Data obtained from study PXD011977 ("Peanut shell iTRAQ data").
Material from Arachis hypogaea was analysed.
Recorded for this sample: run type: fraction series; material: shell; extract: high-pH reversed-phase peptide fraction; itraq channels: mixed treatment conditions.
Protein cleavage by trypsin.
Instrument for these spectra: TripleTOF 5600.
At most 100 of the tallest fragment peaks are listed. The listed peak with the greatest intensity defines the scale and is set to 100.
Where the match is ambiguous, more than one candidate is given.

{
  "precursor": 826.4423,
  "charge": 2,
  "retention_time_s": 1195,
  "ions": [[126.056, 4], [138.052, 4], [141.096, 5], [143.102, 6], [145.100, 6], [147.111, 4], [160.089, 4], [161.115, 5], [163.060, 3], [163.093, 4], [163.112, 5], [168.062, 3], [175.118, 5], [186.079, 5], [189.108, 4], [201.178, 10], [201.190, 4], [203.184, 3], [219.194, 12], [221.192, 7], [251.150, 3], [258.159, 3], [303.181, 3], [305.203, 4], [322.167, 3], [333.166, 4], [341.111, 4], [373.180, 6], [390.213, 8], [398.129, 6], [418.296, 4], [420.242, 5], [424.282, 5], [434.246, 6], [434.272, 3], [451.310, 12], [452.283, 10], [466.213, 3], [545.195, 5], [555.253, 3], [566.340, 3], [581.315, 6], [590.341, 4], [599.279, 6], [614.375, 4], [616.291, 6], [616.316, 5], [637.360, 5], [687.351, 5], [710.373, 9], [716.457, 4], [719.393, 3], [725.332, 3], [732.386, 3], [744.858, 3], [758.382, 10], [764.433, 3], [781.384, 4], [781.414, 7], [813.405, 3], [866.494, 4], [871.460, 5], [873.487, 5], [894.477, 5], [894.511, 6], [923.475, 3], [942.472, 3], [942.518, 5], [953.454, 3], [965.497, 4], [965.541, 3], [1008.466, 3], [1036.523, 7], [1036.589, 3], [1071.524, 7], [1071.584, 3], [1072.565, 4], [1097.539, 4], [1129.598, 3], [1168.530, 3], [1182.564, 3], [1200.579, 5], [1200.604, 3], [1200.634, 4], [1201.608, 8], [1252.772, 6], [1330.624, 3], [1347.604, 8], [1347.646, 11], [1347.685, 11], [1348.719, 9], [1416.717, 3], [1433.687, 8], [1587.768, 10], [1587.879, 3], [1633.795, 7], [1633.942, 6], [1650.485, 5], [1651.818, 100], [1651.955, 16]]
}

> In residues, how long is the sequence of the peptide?
12 amino acid residues.

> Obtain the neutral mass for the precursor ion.
(m/z − 1.00728) × 2 = 1650.870 Da.

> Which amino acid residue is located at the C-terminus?
R (arginine).

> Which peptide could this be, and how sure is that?
(itraq8)-FEEAIAAPESQR (firm)

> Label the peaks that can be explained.
y1 at 175.118 | y2 at 303.181 | y3-NH3 at 373.180 | y3 at 390.213 | a1 at 424.282 | b1 at 452.283 | b2 at 581.315 | y5-NH3 at 599.279 | y5 at 616.316 | y6 at 687.351 | b3 at 710.373 | y7 at 758.382 | b4 at 781.414 | a5 at 866.494 | y8 at 871.460 | b5 at 894.477 | y9 at 942.518 | b6 at 965.541 | y10 at 1071.524 | y11-H2O at 1182.564 | y11 at 1200.579

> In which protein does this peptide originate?
Serine/threonine-protein phosphatase 5 (Ahy_B01g051504, A0A445AM10), residues 131 to 142 (not unique: other genes encoding it, 1).

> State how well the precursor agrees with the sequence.
That is an error of +10.9 ppm, since the calculated m/z is 826.4333.

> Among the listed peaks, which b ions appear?
b1, b2, b3, b4, b5 and b6.